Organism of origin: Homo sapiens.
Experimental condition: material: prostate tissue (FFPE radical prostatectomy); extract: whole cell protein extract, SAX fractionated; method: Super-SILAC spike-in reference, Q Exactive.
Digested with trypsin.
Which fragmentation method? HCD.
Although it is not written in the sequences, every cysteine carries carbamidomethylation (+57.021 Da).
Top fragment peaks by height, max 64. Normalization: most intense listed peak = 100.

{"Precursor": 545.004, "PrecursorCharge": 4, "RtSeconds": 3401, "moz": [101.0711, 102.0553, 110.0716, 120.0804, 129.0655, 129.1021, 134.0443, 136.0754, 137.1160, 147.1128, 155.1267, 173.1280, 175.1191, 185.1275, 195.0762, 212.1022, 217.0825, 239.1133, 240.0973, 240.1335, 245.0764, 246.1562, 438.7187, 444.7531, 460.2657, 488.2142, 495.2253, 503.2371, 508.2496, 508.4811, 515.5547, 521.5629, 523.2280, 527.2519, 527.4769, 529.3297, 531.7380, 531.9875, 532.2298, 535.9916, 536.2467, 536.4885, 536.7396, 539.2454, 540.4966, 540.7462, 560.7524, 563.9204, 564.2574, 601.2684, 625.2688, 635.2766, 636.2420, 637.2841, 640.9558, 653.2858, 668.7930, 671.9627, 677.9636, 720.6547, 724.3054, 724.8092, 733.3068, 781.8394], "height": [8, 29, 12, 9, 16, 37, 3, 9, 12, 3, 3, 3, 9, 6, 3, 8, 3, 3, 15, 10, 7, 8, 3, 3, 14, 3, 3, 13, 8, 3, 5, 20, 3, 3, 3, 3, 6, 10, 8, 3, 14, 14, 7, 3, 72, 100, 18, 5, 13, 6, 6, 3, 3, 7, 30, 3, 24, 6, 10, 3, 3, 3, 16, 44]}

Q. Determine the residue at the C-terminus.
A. It is arginine (R).

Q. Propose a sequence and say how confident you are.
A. QQTEKPESEDEWERTER
P(correct): 99%

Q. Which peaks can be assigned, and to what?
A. y1 = 175.1191 | y6 2+ = 438.7187 | y7 2+ = 503.2371 | y8 2+ = 560.7524 | y9 2+ = 625.2688 | y10 2+ = 668.7930 | y11 2+ = 733.3068 | y12 2+ = 781.8394 | y12 3+ = 521.5629 | y13 3+ = 564.2574 | y15 3+ = 640.9558 | y11-H2O 2+ = 724.3054 | y11-NH3 2+ = 724.8092 | b2-H2O = 239.1133 | b2-NH3 = 240.0973 | a1 = 101.0711 | precursor-H2O 4+ = 540.4966 | precursor-NH3 4+ = 540.7462 | ES internal = 217.0825 | ED internal = 245.0764 | EWER internal = 601.2684 | immonium E = 102.0553

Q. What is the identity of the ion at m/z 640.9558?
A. m/z 640.9558, ion y15 3+, the last 15 residues (TEKPESEDEWERTER), charge 3+.

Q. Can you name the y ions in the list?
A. y1, y6, y7, y8, y9, y10, y11, y12, y13 and y15.